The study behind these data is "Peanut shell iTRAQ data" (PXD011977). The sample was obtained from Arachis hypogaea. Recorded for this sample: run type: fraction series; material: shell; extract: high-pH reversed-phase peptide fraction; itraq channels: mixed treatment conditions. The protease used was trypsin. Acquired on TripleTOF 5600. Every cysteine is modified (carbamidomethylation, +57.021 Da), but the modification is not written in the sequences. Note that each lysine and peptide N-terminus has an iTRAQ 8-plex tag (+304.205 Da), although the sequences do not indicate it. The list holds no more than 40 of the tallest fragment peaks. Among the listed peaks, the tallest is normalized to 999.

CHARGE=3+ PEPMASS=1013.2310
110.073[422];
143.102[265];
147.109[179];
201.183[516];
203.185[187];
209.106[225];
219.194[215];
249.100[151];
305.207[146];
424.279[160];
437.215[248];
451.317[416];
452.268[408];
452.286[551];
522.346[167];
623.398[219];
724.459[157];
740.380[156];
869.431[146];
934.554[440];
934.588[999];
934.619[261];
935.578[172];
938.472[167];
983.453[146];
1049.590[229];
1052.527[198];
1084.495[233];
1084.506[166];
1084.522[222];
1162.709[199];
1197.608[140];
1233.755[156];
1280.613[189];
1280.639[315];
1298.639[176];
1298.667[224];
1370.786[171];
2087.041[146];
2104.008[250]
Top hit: FSSNENTLTLGAQHALDPLTTAK - 99%
Modifications: only the fixed ones; Formula: C119[13C]14H217N35[15N]2O43; Monoisotopic mass: 3036.6341 Da; Mass error: +12.2 ppm; Explained intensity: 55%; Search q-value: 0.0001; Measured neutral mass: 3036.671 Da
Annotation:
110.073[422] [imm(H)];
143.102[265] [?];
147.109[179] [?];
201.183[516] [?];
203.185[187] [?];
209.106[225] [?];
219.194[215] [?];
249.100[151] [?];
305.207[146] [?];
424.279[160] [a1];
437.215[248] [int. HALD];
451.317[416] [y1];
452.268[408] [?];
452.286[551] [b1];
522.346[167] [y2];
623.398[219] [y3];
724.459[157] [y4];
740.380[156] [b4];
869.431[146] [b5];
934.554[440] [?];
934.588[999] [y6];
934.619[261] [?];
935.578[172] [?];
938.472[167] [b15²⁺];
983.453[146] [?];
1049.590[229] [?];
1052.527[198] [b17²⁺];
1084.495[233] [?];
1084.506[166] [?];
1084.522[222] [b7];
1162.709[199] [y8];
1197.608[140] [b8];
1233.755[156] [y9];
1280.613[189] [?];
1280.639[315] [b9-H2O];
1298.639[176] [b9];
1298.667[224] [?];
1370.786[171] [y10];
2087.041[146] [b17-NH3];
2104.008[250] [?]